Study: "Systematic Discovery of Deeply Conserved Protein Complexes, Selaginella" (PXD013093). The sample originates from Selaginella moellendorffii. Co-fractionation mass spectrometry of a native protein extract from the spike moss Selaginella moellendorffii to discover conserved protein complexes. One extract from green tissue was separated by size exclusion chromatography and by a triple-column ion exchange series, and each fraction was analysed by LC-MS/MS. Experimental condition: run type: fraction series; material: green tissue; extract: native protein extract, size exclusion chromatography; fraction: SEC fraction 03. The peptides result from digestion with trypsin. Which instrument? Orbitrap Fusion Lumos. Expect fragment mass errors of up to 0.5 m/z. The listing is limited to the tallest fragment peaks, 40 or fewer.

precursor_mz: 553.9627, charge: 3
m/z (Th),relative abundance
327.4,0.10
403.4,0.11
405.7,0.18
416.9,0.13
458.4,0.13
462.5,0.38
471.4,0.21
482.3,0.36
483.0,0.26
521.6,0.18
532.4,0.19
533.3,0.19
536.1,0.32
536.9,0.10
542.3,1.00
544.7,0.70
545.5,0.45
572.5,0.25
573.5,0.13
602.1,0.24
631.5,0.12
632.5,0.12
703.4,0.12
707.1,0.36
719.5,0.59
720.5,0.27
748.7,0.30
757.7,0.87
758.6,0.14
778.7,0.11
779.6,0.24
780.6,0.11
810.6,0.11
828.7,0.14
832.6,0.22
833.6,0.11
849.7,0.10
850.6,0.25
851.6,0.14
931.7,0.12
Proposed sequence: RPITADSSLM(ox)NPITK, 0.99
Mods: oxidation on M10; Molecular formula: C70H122N20O24S; Calculated monoisotopic mass: 1658.8662 Da; Mass error: +0.1 ppm; Explained intensity: 53%; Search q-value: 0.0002; Observed mass: 1658.866 Da; Order not shown by the fragments: R1-S8, P12-I13
Marked peaks: 416.9 is y7++, 458.4 is y4+, 462.5 is b9-H2O++, 471.4 is b9++, 536.1 is b10-H2O++, 544.7 is b10++, 572.5 is y5+, 573.5 is y5+ iso1, 602.1 is b11++, 707.1 is b13++, 719.5 is y6+, 720.5 is y6+ iso1, 748.7 is b14-H2O++, 757.7 is b14++, 828.7 is b8+, 832.6 is y7+, 833.6 is y7+ iso1